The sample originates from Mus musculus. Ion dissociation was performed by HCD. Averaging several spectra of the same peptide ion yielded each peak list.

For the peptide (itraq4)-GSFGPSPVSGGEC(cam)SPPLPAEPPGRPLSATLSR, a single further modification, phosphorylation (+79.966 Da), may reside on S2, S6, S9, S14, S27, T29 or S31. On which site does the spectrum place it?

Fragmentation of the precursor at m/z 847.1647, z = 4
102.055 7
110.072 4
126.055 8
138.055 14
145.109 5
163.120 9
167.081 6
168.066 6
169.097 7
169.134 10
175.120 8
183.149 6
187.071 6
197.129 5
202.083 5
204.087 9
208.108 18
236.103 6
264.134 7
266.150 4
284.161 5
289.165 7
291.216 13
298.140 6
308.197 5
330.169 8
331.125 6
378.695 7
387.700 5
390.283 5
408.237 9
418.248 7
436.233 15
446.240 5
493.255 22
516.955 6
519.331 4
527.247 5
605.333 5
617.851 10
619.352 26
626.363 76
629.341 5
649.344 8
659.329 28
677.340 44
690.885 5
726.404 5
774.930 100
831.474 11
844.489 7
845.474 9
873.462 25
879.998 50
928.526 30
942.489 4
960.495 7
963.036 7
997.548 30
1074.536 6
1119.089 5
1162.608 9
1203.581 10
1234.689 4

Fits S14, not S9: b9 at 960.495, b11 at 1074.536 and b12 at 1203.581. Ion evidence (b6 at 677.340, b8 at 873.462 and b12 at 1203.581) fits S14, not S6. Take b4 at 493.255, b6 at 677.340 and b8 at 873.462: this evidence fits S14 and not S2. Assigned site S14: (itraq4)-GSFGPSPVSGGEC(cam)S(ph)PPLPAEPPGRPLSATLSR.

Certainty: 99%
Interpreted peaks: 102.055 -> imm E; 145.109 -> whole tag; 169.097 -> int. PA; 169.134 -> int. PV-CO; 175.120 -> y1; 187.071 -> int. GE; 197.129 -> int. PV; 202.083 -> int. SGG; 266.150 -> int. SPV-H2O; 284.161 -> int. SPV; 289.165 -> b2; 298.140 -> int. PAE; 308.197 -> int. PPL; 331.125 -> int. SGGE; 408.237 -> a3; 436.233 -> b3; 493.255 -> b4; 516.955 -> y15³⁺; 527.247 -> int. PVSGGE; 605.333 -> int. PPLPAE; 617.851 -> y12-NH3²⁺; 619.352 -> y18³⁺; 626.363 -> y12²⁺; 649.344 -> a6; 659.329 -> b6-H2O; 677.340 -> b6; 690.885 -> y13²⁺; 726.404 -> y14²⁺; 774.930 -> y15²⁺; 831.474 -> y16²⁺; 844.489 -> y8; 845.474 -> a8; 873.462 -> b8; 879.998 -> y17²⁺; 928.526 -> y18²⁺; 942.489 -> b9-H2O; 960.495 -> b9; 963.036 -> y19-H3PO4²⁺; 1074.536 -> b11; 1203.581 -> b12; 1234.689 -> y12-NH3